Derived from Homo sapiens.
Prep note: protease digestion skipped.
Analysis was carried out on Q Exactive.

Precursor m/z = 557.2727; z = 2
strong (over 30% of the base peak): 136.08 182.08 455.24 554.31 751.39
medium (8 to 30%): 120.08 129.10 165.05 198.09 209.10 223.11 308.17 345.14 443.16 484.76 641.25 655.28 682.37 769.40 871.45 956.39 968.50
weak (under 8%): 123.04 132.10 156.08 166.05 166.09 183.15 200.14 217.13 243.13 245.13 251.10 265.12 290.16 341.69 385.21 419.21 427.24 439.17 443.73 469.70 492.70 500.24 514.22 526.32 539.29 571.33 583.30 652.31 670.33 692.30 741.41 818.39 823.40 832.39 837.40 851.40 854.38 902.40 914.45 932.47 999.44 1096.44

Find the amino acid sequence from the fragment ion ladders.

With a charge of 2+, the precursor at m/z 557.2727 amounts to 1112.531 Da as a neutral molecule.

b-ion series, N-terminus onward, starting at 1.007 (a proton):
b2 209.10: +208.09 = possibly A + H (order not shown)
b3 308.17: +99.07 = V
b4 455.24: +147.07 = F
b5 554.31: +99.07 = V
b6 682.37: +128.06 = Q
b7 769.40: +87.03 = S
b8 932.47: +163.07 = Y
From: last b ion; to: whole peptide (MH+ - H2O); difference: 163.06 = Y

These singly charged ions give only part of the sequence: (208.09 Da)VFVQSYY.

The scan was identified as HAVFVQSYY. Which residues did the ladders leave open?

208.09 = HA (calculated 208.096)
Total: 1112.529 Da calculated, 1112.531 Da from the precursor.

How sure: 0.99
Peak identities: 182.08 (y1); 345.14 (y2); 209.10 (b2); 308.17 (b3); 455.24 (b4); 554.31 (b5); 682.37 (b6); 341.69 (b6^2); 769.40 (b7); 385.21 (b7^2); 932.47 (b8); 290.16 (b3-18); 751.39 (b7-18); 914.45 (b8-18); 427.24 (a4); 526.32 (a5); 223.11 (internal SY-28); 251.10 (internal SY); 136.08 (Y immonium)